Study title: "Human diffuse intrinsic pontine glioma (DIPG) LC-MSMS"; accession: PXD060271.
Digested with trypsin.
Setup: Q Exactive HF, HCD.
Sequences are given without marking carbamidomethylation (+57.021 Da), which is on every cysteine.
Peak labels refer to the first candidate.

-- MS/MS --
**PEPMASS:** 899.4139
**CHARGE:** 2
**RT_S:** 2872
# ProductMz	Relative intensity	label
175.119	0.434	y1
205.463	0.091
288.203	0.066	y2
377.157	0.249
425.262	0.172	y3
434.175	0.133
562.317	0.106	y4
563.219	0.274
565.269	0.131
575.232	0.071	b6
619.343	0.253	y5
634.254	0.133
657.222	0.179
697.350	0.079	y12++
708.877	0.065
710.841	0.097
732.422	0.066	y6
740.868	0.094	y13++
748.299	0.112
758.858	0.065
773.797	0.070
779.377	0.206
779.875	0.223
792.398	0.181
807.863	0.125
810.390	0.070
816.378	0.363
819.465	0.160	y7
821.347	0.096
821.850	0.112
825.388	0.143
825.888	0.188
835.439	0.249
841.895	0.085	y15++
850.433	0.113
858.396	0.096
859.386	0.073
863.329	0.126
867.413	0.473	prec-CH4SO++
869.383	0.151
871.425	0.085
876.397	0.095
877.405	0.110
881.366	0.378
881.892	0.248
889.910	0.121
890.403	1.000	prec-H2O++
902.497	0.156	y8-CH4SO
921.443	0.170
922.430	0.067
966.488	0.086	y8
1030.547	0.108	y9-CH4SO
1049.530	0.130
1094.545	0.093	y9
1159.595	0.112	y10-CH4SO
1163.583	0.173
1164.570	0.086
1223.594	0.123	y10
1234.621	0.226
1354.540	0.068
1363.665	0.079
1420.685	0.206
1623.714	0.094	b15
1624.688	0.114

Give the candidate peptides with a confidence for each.
DSDSGLEQM(+15.99)SIGHHIR
Reliability: near certain, 99%